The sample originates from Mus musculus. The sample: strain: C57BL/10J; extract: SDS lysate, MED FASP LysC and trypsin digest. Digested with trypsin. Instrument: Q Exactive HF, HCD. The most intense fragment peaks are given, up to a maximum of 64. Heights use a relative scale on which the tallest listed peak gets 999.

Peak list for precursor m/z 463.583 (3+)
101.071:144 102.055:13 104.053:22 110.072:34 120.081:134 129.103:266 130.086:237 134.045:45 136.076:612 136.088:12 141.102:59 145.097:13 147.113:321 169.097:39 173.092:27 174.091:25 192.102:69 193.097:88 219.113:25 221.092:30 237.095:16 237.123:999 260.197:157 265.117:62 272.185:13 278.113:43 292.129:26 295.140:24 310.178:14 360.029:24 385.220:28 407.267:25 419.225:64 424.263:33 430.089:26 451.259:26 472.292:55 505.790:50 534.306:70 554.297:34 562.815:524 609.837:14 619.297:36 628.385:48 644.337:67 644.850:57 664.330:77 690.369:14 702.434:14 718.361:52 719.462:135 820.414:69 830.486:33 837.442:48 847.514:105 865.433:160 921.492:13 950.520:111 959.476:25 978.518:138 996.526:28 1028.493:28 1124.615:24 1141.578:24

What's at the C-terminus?
K (lysine).

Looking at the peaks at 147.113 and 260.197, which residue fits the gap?
For a gap of 113.084, the match is leucine or isoleucine (L/I), with residue mass 113.084.

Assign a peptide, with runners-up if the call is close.
TYGGYQGRVFLK
Confidence: 99%

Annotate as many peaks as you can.
237.12 -> a2, 136.08 -> imm. Y, 562.82 -> y10++, 147.11 -> y1, 129.10 -> y1-H2O, 130.09 -> y1-NH3, 260.20 -> y2, 101.07 -> imm. Q, 719.46 -> y6, 120.08 -> imm. F, 847.51 -> y7, 193.10 -> YG-CO internal, 534.31 -> y9++, 644.34 -> y11++, 265.12 -> b2, 505.79 -> y8++, 278.11 -> YGG internal, 554.30 -> y10-NH3++, 424.26 -> y7++, 830.49 -> y7-NH3, 221.09 -> YG internal, 292.13 -> YQ internal, 407.27 -> y3, 1124.62 -> y10, 702.43 -> y6-NH3